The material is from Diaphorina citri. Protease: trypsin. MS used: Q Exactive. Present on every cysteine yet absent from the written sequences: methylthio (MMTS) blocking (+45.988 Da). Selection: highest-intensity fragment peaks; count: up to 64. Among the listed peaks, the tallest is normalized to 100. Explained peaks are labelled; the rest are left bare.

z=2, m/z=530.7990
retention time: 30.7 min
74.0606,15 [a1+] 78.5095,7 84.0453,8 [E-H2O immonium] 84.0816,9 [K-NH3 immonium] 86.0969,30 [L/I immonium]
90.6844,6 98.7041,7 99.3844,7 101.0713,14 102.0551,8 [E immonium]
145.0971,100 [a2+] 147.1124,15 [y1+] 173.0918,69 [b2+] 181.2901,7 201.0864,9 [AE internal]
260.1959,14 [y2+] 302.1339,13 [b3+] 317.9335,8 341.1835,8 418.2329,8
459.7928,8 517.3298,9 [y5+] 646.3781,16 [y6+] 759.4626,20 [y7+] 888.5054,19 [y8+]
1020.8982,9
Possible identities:
* TAELEGSIIK [0.99]
Modifications: none
Elemental formula: C46H81N11O17
Theoretical neutral mass: 1059.5812 Da
Share of listed intensity explained: 80%
Cleavages seen: 6 of 9
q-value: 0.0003
Precursor neutral mass: 1059.583 Da